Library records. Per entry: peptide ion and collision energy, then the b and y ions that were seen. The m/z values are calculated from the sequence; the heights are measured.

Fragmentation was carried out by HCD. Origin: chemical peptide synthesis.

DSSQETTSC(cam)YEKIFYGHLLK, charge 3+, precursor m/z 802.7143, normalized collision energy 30
- 994.993 (rel. 100) y16(2+)
- 930.472 (rel. 86) y15(2+)
- 879.948 (rel. 40) y14(2+)
- 877.493 (rel. 39) y7
- 829.424 (rel. 39) y13(2+)
- 203.066 (rel. 38) b2
- 1102.538 (rel. 28) y18(2+)
- 147.113 (rel. 23) y1
- 990.577 (rel. 19) y8
- 567.361 (rel. 17) y5
- 785.908 (rel. 14) y12(2+)
- 1059.022 (rel. 13) y17(2+)
- 730.425 (rel. 13) y6
- 260.197 (rel. 12) y2
- 373.281 (rel. 10) y3
- 547.199 (rel. 9) b5
- 418.157 (rel. 8) b4
- 1247.715 (rel. 8) y10

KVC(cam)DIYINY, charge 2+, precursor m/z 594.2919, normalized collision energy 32
- 779.376 (rel. 100) b6
- 616.312 (rel. 70) b5
- 182.081 (rel. 66) y1
- 296.124 (rel. 60) y2
- 892.460 (rel. 28) b7
- 503.228 (rel. 25) b4
- 388.201 (rel. 9) b3
- 1006.503 (rel. 9) b8
- 409.208 (rel. 3) y3
- 228.171 (rel. 2) b2
- 572.271 (rel. 1) y4
- 308.660 (rel. 1) b5(2+)
- 685.356 (rel. 1) y5
- 390.191 (rel. 1) b6(2+)
- 446.733 (rel. 1) b7(2+)
- 252.118 (rel. 1) b4(2+)
- 503.755 (rel. 1) b8(2+)

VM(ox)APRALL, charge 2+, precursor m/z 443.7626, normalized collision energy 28
- 640.414 (rel. 100) y6
- 569.377 (rel. 39) y5
- 787.449 (rel. 25) y7
- 247.111 (rel. 18) b2
- 755.423 (rel. 7) b7
- 132.102 (rel. 7) y1
- 318.148 (rel. 6) b3
- 394.228 (rel. 6) y7(2+)
- 642.339 (rel. 5) b6
- 378.215 (rel. 4) b7(2+)
- 321.673 (rel. 4) b6(2+)
- 472.324 (rel. 2) y4
- 245.186 (rel. 2) y2
- 285.192 (rel. 1) y5(2+)
- 571.302 (rel. 1) b5
- 286.155 (rel. 1) b5(2+)
- 320.711 (rel. 1) y6(2+)

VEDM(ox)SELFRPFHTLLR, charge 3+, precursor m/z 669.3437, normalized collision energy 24
- 889.456 (rel. 100) y14(2+)
- 953.978 (rel. 32) y15(2+)
- 229.118 (rel. 23) b2
- 758.425 (rel. 19) y12(2+)
- 831.943 (rel. 11) y13(2+)
- 650.388 (rel. 11) y10(2+)
- 714.909 (rel. 9) y11(2+)
- 593.846 (rel. 6) y9(2+)
- 344.145 (rel. 5) b3
- 520.312 (rel. 5) y8(2+)
- 883.515 (rel. 3) y7
- 175.119 (rel. 2) y1
- 442.261 (rel. 2) y7(2+)
- 491.181 (rel. 2) b4

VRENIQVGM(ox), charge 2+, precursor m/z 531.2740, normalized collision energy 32
- 223.075 (rel. 100) y2
- 740.405 (rel. 85) b6
- 166.053 (rel. 64) y1
- 839.473 (rel. 52) b7
- 896.495 (rel. 31) b8
- 612.346 (rel. 26) b5
- 322.143 (rel. 24) y3
- 499.262 (rel. 20) b4
- 370.706 (rel. 7) b6(2+)
- 306.677 (rel. 4) b5(2+)
- 450.202 (rel. 3) y4
- 256.177 (rel. 2) b2
- 385.219 (rel. 2) b3
- 420.240 (rel. 1) b7(2+)
- 448.751 (rel. 1) b8(2+)

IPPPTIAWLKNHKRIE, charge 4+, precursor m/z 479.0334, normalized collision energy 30
- 568.330 (rel. 100) y14(3+)
- 535.979 (rel. 23) y13(3+)
- 612.354 (rel. 22) y9(2+)
- 600.681 (rel. 19) y15(3+)
- 803.465 (rel. 19) y13(2+)
- 647.873 (rel. 18) y10(2+)
- 519.314 (rel. 17) y8(2+)
- 506.297 (rel. 10) b5
- 211.144 (rel. 8) b2
- 462.772 (rel. 8) y7(2+)
- 754.938 (rel. 6) y12(2+)
- 704.415 (rel. 6) y11(2+)
- 432.251 (rel. 5) y10(3+)
- 796.442 (rel. 5) y6
- 545.341 (rel. 4) y4
- 851.991 (rel. 4) y14(2+)
- 682.399 (rel. 4) y5
- 398.725 (rel. 4) y6(2+)
- 417.246 (rel. 4) y3
- 408.572 (rel. 4) y9(3+)
- 924.537 (rel. 3) y7
- 341.703 (rel. 3) y5(2+)
- 619.381 (rel. 2) b6
- 148.060 (rel. 2) y1
- 1037.621 (rel. 1) y8
- 503.628 (rel. 1) y12(3+)
- 690.419 (rel. 1) b7
- 346.545 (rel. 1) y8(3+)
- 308.197 (rel. 1) b3
- 273.174 (rel. 1) y4(2+)
- 469.945 (rel. 1) y11(3+)
- 405.250 (rel. 1) b4
- 876.498 (rel. 1) b8
- 1223.701 (rel. 1) y9
- 261.145 (rel. 1) y2
- 589.358 (rel. 1) b15(3+)
- 1294.738 (rel. 1) y10

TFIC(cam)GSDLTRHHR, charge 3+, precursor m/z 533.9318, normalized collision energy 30
- 676.336 (rel. 100) y11(2+)
- 619.794 (rel. 78) y10(2+)
- 249.123 (rel. 27) b2
- 539.779 (rel. 26) y9(2+)
- 175.119 (rel. 10) y1
- 410.238 (rel. 8) y6(2+)
- 749.870 (rel. 6) y12(2+)
- 449.237 (rel. 3) y3
- 362.207 (rel. 3) b3
- 312.178 (rel. 1) y2
- 511.268 (rel. 1) y8(2+)

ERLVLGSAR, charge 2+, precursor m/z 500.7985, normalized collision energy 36
- 436.277 (rel. 100) y8(2+)
- 503.294 (rel. 77) y5
- 715.446 (rel. 69) y7
- 175.119 (rel. 58) y1
- 602.362 (rel. 49) y6
- 390.210 (rel. 46) y4
- 286.151 (rel. 24) b2
- 755.441 (rel. 22) b7
- 668.409 (rel. 16) b6
- 498.303 (rel. 15) b4
- 826.478 (rel. 15) b8
- 611.388 (rel. 13) b5
- 399.235 (rel. 5) b3
- 246.156 (rel. 5) y2
- 333.188 (rel. 5) y3

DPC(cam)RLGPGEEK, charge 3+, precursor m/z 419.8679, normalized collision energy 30
- 523.258 (rel. 100) y9(2+)
- 559.272 (rel. 48) y5
- 280.140 (rel. 41) y5(2+)
- 571.785 (rel. 28) y10(2+)
- 276.155 (rel. 28) y2
- 462.219 (rel. 28) y4
- 616.294 (rel. 25) y6
- 147.113 (rel. 23) y1
- 443.243 (rel. 18) y8(2+)
- 265.113 (rel. 13) b4(2+)
- 529.219 (rel. 12) b4
- 350.166 (rel. 10) b6(2+)
- 699.324 (rel. 9) b6
- 213.087 (rel. 7) b2
- 308.650 (rel. 6) y6(2+)
- 729.378 (rel. 5) y7
- 642.303 (rel. 3) b5
- 405.198 (rel. 3) y3
- 373.118 (rel. 1) b3
- 491.724 (rel. 1) b9(2+)

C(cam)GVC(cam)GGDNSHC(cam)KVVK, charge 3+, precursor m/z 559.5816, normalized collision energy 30
- 680.808 (rel. 100) y12(2+)
- 317.128 (rel. 59) b3
- 218.059 (rel. 51) b2
- 600.793 (rel. 49) y11(2+)
- 730.343 (rel. 26) y13(2+)
- 758.853 (rel. 25) y14(2+)
- 147.113 (rel. 23) y1
- 246.181 (rel. 15) y2
- 572.282 (rel. 11) y10(2+)
- 716.282 (rel. 5) b13(2+)
- 633.375 (rel. 5) y5
- 486.258 (rel. 5) y8(2+)
- 765.816 (rel. 4) b14(2+)
- 345.250 (rel. 3) y3
- 477.158 (rel. 3) b4

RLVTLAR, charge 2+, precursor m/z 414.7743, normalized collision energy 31
- 175.119 (rel. 100) y1
- 672.440 (rel. 50) y6
- 583.393 (rel. 40) b5
- 559.356 (rel. 39) y5
- 654.430 (rel. 38) b6
- 470.309 (rel. 23) b4
- 460.288 (rel. 15) y4
- 369.261 (rel. 6) b3
- 246.156 (rel. 5) y2
- 270.192 (rel. 4) b2
- 359.240 (rel. 4) y3

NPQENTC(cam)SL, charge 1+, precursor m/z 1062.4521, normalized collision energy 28
- 948.409 (rel. 100) y8
- 469.204 (rel. 92) b4
- 684.295 (rel. 59) b6
- 583.247 (rel. 51) b5
- 340.162 (rel. 50) b3
- 844.325 (rel. 28) b7
- 851.356 (rel. 18) y7
- 379.165 (rel. 16) y3
- 723.298 (rel. 15) y6
- 212.103 (rel. 12) b2
- 594.255 (rel. 11) y5
- 480.212 (rel. 9) y4

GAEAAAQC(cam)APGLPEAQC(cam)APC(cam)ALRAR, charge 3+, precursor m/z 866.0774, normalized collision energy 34
- 883.943 (rel. 100) y16(2+)
- 999.477 (rel. 55) y18(2+)
- 919.462 (rel. 44) y17(2+)
- 1099.025 (rel. 43) y20(2+)
- 750.364 (rel. 38) y13(2+)
- 1063.506 (rel. 29) y19(2+)
- 258.108 (rel. 26) b3
- 329.146 (rel. 22) b4
- 637.316 (rel. 20) y11(2+)
- 129.066 (rel. 19) b2
- 1134.543 (rel. 18) y21(2+)
- 175.119 (rel. 16) y1
- 400.183 (rel. 16) b5
- 471.220 (rel. 11) b6
- 835.417 (rel. 10) y15(2+)
- 1170.062 (rel. 6) y22(2+)
- 806.906 (rel. 6) y14(2+)
- 843.462 (rel. 5) y7
- 1499.721 (rel. 5) y13
- 246.156 (rel. 4) y2
- 599.278 (rel. 4) b7
- 1074.530 (rel. 3) y9
- 1273.625 (rel. 3) y11
- 422.235 (rel. 3) y7(2+)
- 457.753 (rel. 2) y8(2+)
- 759.309 (rel. 2) b8
- 601.798 (rel. 2) y10(2+)
- 537.768 (rel. 1) y9(2+)

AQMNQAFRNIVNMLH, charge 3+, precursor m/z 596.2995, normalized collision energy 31
- 156.077 (rel. 100) y1
- 794.398 (rel. 58) y13(2+)
- 200.103 (rel. 54) b2
- 728.878 (rel. 22) y12(2+)
- 269.161 (rel. 16) y2
- 613.313 (rel. 11) y5
- 607.827 (rel. 11) y10(2+)
- 514.244 (rel. 10) y4
- 572.308 (rel. 8) y9(2+)
- 671.856 (rel. 6) y11(2+)
- 400.201 (rel. 4) y3
- 331.143 (rel. 3) b3
- 498.774 (rel. 3) y8(2+)
- 445.186 (rel. 2) b4
- 587.793 (rel. 2) b10(2+)
- 531.251 (rel. 1) b9(2+)
- 637.327 (rel. 1) b11(2+)
- 840.440 (rel. 1) y7
- 1061.495 (rel. 1) b9
- 694.349 (rel. 1) b12(2+)